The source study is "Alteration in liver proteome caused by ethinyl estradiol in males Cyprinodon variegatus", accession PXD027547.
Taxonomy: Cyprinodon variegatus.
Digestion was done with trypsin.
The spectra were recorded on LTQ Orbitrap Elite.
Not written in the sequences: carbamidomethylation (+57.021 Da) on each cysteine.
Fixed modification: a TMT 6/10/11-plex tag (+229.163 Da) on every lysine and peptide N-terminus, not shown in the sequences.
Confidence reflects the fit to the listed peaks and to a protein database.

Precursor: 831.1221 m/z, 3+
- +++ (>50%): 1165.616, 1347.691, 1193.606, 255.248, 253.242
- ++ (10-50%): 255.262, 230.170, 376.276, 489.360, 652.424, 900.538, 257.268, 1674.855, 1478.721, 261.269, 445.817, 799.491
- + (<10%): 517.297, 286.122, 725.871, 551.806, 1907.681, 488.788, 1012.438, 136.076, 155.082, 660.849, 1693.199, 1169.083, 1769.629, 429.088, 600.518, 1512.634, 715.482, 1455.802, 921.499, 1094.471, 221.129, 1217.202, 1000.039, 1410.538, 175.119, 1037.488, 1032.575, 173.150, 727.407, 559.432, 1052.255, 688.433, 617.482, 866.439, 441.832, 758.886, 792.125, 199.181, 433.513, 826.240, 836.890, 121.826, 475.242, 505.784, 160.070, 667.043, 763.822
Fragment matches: a6 1165.616 | b8 1347.691 | b6 1193.606 | cleaved tag 230.170 | y1 376.276 | y2 489.360 | y3 652.424 | y5 900.538 | b11-18 1674.855 | b9 1478.721 | y4 799.491 | b5^2 517.297 | int(PGM) 286.122 | b4^2 488.788 | imm(Y) 136.076 | b2 715.482 | a1 559.432
Suggested sequence: KQCTGCPGMITFYIK - high
Modified residues: only the fixed ones; Theoretical neutral mass: 2490.3406 Da; Matched intensity: 51%; Protein: Cystathionine gamma-lyase (A0A3Q2CUV2); Position in protein: 311-325; Protein's organism: Cyprinodon variegatus; Measured neutral mass: 2490.344 Da; Order taken from the database: K1-Q2, C3-T4, P7-G8